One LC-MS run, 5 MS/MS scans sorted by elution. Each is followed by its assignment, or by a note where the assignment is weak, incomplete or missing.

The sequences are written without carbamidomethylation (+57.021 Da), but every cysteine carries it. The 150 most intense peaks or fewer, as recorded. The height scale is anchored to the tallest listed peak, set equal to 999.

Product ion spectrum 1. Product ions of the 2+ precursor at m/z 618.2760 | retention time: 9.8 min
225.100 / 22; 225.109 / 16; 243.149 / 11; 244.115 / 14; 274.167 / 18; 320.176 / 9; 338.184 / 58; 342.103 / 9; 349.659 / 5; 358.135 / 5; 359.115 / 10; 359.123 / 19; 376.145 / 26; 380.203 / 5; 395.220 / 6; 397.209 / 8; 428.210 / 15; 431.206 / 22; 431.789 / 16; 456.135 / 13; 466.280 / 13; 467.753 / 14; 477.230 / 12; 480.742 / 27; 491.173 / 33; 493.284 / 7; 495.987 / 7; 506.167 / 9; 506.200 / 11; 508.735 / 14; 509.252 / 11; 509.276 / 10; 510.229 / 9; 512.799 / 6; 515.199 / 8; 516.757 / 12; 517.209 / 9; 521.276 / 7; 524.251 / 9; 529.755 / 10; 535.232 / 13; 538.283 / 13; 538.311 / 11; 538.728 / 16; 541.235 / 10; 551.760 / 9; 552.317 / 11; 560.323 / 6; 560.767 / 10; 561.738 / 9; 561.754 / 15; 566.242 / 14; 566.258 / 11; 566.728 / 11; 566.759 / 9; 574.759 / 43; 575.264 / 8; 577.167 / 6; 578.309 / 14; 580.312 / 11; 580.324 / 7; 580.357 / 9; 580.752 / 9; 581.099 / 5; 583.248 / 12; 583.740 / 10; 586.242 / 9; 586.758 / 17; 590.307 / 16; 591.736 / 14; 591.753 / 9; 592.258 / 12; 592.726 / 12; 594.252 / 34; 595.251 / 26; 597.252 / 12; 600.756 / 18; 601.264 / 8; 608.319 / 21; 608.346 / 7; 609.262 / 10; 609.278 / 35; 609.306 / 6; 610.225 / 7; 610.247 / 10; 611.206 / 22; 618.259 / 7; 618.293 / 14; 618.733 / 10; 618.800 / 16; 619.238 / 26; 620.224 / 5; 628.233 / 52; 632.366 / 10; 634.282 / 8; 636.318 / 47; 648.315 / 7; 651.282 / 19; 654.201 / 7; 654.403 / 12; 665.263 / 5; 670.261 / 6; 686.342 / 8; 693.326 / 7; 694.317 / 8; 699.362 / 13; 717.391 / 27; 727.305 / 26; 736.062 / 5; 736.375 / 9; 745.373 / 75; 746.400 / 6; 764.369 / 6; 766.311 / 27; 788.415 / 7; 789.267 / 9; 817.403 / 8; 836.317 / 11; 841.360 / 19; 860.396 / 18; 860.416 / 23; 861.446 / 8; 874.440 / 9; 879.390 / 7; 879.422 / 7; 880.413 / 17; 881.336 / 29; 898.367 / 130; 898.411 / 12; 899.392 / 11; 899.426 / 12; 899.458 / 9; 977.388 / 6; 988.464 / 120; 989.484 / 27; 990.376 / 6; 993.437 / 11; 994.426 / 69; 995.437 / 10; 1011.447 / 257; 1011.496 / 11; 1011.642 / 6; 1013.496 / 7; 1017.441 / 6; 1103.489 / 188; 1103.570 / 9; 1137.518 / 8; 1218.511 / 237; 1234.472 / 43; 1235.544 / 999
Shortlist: {"SHLGNVHDQDN": 0.99}
Elemental formula: C49H74N18O20 | Monoisotopic mass: 1234.5327 Da | Protein's organism: Homo sapiens | Measured neutral mass: 1234.537 Da | Order taken from the database: none
Labelled peaks:
* 376.145 = y3
* 491.173 = y4
* 628.233 = y5
* 727.305 = y6
* 841.360 = y7
* 898.367 = y8
* 1011.447 = y9
* 574.759 = y10++
* 225.100 = b2
* 338.184 = b3
* 509.252 = b5
* 608.319 = b6
* 745.373 = b7
* 860.396 = b8
* 988.464 = b9
* 1103.489 = b10
* 358.135 = y3-H2O
* 359.123 = y3-NH3
* 610.225 = y5-H2O
* 611.206 = y5-NH3
* 881.336 = y8-NH3
* 993.437 = y9-H2O
* 994.426 = y9-NH3
* 566.242 = y10-NH3++
* 320.176 = b3-H2O
* 590.307 = b6-H2O
* 580.324 = a6
* 609.262 = p-H2O++
* 1235.544 = p
* 575.264 = y10++ isotope
* 995.437 = y9-NH3 isotope

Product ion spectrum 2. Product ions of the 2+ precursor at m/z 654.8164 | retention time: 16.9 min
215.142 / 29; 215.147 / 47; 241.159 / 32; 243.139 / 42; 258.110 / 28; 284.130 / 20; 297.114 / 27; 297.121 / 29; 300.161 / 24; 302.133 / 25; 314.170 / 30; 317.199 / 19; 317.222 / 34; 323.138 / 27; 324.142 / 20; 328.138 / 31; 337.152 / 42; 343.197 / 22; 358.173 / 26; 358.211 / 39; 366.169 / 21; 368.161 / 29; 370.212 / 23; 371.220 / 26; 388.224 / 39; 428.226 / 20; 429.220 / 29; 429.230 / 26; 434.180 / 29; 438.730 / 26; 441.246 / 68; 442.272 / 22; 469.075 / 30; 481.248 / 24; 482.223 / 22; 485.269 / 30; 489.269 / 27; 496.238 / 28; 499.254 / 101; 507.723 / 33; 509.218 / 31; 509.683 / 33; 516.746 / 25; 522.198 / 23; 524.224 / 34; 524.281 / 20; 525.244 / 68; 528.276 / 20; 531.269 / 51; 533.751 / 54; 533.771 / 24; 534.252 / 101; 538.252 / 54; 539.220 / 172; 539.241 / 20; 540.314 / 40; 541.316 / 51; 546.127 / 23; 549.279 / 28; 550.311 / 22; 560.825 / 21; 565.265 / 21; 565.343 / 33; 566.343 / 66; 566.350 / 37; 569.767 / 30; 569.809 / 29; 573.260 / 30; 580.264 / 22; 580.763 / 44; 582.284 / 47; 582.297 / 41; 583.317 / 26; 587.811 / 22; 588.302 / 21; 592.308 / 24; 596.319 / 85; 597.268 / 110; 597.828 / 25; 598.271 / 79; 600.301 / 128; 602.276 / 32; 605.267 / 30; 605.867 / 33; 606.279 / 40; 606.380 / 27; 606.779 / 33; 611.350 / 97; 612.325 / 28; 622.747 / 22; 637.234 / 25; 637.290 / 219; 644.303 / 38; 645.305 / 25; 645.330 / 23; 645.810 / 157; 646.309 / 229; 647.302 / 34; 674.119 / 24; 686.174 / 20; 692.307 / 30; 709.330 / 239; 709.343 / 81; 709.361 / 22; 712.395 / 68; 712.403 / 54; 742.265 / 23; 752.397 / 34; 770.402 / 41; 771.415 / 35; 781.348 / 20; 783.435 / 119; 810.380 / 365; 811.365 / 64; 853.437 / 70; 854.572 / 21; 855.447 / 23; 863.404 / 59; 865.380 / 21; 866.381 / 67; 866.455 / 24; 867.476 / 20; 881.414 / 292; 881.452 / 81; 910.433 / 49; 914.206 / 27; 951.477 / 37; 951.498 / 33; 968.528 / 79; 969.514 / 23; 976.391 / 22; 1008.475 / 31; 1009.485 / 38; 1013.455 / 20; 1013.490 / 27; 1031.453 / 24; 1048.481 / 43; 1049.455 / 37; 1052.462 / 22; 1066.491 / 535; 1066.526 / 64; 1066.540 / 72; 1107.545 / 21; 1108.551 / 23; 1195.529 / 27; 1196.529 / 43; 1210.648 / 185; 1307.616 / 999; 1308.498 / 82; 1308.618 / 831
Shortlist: {"LEGQATAVT[Phospho]PNK": 0.99}
Elemental formula: C52H90N15O22P | Monoisotopic mass: 1307.6122 Da | Protein's organism: Homo sapiens | Measured neutral mass: 1307.618 Da | Order taken from the database: A7-V8, N11-K12
Labelled peaks:
* 358.211 = y3
* 539.220 = y4
* 709.330 = y6
* 810.380 = y7
* 881.414 = y8
* 1009.485 = y9
* 1066.491 = y10
* 533.751 = y10++
* 1195.529 = y11
* 243.139 = b2
* 300.161 = b3
* 499.254 = b5
* 600.301 = b6
* 770.402 = b8
* 1048.481 = b10
* 441.246 = y4-H3PO4
* 522.198 = y4-NH3
* 540.314 = y5-H3PO4
* 611.350 = y6-H3PO4
* 692.307 = y6-NH3
* 712.395 = y7-H3PO4
* 783.435 = y8-H3PO4
* 863.404 = y8-H2O
* 496.238 = y9-H2O++
* 968.528 = y10-H3PO4
* 1049.455 = y10-NH3
* 525.244 = y10-NH3++
* 549.279 = y11-H3PO4++
* 481.248 = b5-H2O
* 482.223 = b5-NH3
* 582.284 = b6-H2O
* 752.397 = b8-H2O
* 853.437 = b9-H3PO4
* 1031.453 = b10-NH3
* 215.142 = a2
* 645.810 = p-H2O++
* 646.309 = p-NH3++
* 1308.618 = p
* 343.197 = int. ATAV
* 358.173 = int. GQAT

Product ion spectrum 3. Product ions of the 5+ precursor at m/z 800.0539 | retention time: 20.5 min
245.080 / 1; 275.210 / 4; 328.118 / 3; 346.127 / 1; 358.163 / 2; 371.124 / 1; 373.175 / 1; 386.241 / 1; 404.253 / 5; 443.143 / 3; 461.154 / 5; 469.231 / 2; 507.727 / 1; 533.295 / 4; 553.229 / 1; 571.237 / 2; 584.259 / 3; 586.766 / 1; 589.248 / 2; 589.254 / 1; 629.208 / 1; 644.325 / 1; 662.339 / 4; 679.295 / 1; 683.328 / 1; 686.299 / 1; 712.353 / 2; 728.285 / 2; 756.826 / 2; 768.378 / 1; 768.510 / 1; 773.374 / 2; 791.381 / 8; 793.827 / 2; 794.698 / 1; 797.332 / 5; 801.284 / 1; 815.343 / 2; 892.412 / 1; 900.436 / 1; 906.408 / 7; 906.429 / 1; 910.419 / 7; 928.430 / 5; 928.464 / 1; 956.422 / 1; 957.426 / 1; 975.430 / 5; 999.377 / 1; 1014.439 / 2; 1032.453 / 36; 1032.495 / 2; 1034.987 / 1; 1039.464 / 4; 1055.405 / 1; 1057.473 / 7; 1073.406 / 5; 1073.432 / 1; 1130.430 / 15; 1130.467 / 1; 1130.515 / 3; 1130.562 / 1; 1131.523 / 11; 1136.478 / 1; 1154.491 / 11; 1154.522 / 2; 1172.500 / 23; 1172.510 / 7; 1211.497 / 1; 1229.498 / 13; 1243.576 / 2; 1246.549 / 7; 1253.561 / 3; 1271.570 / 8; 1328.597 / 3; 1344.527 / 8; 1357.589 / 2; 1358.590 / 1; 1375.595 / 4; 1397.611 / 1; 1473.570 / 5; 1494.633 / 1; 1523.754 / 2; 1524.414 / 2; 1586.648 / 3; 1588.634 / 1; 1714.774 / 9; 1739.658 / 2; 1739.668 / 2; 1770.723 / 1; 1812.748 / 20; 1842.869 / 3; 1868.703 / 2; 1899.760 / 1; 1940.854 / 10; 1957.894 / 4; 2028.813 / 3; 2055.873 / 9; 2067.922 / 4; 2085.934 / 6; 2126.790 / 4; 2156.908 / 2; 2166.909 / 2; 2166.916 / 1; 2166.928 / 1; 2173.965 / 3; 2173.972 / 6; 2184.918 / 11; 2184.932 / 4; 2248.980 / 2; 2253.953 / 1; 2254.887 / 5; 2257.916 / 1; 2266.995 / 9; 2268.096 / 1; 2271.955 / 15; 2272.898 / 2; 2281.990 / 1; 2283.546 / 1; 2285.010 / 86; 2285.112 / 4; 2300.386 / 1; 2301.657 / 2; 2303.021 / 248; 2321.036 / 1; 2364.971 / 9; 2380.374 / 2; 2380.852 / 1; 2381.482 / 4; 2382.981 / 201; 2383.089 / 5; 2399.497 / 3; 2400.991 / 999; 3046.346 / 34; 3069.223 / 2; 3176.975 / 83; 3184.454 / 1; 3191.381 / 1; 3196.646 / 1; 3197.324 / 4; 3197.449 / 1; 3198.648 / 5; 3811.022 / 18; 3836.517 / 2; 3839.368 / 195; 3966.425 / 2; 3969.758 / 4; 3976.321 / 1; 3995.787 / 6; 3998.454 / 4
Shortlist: no confident match
Measured neutral mass: 3995.233 Da

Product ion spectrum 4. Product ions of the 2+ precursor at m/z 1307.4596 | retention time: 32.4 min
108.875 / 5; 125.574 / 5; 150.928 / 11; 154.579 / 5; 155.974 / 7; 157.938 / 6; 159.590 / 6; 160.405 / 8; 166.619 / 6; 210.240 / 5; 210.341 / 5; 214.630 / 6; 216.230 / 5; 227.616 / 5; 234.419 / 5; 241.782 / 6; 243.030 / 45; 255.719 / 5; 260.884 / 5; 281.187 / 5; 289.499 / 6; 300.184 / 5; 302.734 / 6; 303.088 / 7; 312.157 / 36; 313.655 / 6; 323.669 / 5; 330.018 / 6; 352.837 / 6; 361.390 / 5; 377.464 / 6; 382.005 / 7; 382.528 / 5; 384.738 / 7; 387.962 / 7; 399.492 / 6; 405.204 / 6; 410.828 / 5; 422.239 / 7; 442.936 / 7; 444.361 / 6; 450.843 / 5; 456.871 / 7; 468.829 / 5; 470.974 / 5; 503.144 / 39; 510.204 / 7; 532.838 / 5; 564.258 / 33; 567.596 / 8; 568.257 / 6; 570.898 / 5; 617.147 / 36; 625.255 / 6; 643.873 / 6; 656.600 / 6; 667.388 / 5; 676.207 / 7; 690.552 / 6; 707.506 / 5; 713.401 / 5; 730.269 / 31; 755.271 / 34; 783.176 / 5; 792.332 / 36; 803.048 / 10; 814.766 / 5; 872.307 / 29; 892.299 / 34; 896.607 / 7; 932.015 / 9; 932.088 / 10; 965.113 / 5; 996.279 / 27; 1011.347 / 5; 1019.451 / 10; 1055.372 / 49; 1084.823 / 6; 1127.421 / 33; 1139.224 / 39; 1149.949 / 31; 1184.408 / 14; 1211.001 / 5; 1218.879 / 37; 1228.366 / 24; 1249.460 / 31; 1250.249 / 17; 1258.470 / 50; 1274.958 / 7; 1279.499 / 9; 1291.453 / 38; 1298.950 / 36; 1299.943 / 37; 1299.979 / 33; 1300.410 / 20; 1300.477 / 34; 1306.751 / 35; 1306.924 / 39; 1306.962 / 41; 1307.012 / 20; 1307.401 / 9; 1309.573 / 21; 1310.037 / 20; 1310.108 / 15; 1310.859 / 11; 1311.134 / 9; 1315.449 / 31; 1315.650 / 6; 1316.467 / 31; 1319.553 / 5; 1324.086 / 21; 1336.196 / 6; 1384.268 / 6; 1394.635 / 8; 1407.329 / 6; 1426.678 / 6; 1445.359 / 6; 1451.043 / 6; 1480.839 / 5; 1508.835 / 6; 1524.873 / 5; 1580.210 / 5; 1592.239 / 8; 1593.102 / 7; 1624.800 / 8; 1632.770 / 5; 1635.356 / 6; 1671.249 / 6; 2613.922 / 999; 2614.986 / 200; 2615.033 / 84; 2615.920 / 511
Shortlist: {"EM[Oxidation]DESLANLS[Phospho]EDEYY[Phospho]SEEER": 0.30, "EM[Oxidation]DES[Phospho]LANLSEDEYYS[Phospho]EEER": 0.15, "EM[Oxidation]DESLANLS[Phospho]EDEYYS[Phospho]EEER": 0.05, "EM[Oxidation]DES[Phospho]LANLSEDEYY[Phospho]SEEER": 0.05}
Measured neutral mass: 2612.905 Da
Labelled peaks under the best match:
* 892.299 = y6
* 1055.372 = y7
* 1184.408 = y8
* 1019.451 = b9
* 503.144 = b4-H2O
* 1258.470 = p-H3PO4++
* 1298.950 = p-NH3++
* 2613.922 = p

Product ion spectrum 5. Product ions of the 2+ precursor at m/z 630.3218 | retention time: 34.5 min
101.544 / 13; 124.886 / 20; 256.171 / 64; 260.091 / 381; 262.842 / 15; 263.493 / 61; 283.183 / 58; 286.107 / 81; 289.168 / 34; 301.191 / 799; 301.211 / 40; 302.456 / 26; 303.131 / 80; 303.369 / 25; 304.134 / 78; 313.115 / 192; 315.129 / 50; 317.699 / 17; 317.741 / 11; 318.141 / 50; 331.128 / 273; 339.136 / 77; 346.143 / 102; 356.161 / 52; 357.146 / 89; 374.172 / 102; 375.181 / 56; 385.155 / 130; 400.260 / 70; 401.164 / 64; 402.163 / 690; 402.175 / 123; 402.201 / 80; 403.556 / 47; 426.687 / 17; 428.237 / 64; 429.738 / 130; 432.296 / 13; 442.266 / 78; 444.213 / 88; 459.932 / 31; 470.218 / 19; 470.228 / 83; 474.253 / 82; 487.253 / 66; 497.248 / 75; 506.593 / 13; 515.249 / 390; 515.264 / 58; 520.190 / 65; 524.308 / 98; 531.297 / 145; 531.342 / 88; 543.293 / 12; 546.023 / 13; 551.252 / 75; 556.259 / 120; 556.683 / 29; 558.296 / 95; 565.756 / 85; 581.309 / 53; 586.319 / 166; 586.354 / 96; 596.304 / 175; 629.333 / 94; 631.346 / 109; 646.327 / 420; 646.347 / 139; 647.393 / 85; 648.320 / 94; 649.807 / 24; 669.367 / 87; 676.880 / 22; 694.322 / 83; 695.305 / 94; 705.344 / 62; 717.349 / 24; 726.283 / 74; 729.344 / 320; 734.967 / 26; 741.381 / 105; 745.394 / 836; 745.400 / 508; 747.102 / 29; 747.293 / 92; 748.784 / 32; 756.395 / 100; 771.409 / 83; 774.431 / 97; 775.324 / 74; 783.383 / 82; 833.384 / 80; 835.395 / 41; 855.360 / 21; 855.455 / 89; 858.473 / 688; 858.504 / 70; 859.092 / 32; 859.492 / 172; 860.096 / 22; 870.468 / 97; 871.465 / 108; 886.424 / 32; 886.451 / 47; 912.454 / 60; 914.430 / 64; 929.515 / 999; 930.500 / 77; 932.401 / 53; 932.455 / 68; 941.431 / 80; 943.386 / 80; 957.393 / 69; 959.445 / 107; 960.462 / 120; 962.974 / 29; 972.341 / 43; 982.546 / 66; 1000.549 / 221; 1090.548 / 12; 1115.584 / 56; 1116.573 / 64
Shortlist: no peptide assigned
Measured neutral mass: 1258.629 Da

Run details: In terms of species, the sample is from Homo sapiens. Sample details: strain: HEK293T; material: cell lysate; extract: TiO2 phosphopeptide enrichment. Digestion: trypsin.